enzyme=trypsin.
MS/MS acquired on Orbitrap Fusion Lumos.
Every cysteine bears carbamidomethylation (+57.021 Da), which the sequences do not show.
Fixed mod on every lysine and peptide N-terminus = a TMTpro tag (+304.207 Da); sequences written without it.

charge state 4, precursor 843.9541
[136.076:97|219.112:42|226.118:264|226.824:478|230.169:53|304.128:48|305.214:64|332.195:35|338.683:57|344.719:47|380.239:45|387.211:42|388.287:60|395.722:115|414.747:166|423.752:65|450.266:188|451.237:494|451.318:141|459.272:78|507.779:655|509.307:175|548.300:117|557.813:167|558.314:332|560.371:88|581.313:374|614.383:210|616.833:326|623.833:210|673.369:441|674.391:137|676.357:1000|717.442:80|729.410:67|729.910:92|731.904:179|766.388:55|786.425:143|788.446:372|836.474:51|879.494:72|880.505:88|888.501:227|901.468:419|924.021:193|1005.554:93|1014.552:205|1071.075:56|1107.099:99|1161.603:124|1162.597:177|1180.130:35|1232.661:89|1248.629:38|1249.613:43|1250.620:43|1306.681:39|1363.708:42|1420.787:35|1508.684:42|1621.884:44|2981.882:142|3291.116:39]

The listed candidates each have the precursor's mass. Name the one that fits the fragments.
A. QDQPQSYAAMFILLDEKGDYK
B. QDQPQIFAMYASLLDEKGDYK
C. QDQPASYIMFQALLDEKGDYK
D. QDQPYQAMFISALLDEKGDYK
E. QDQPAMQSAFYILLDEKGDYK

It is B, QDQPQIFAMYASLLDEKGDYK. Count of matched b and y ions: 10 for A, 18 for B, 10 for C, 11 for D and 9 for E.

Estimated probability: 99%
Assigned peaks: {"y1": 451.318, "y2": 614.383, "y3": 729.410, "y4": 786.425, "y6 2+": 674.391, "y7 2+": 731.904, "y8 2+": 788.446, "y10 2+": 888.501, "y11 2+": 924.021, "y12 2+": 1005.554, "y13 2+": 1071.075, "y15 2+": 1180.130, "b2": 548.300, "b3": 676.357, "b5": 901.468, "b6": 1014.552, "b8": 1232.661, "b9": 1363.708, "y9-NH3 2+": 836.474, "y10-H2O 2+": 879.494, "int IFA": 332.195, "immonium Y": 136.076, "cleaved tag": 305.214}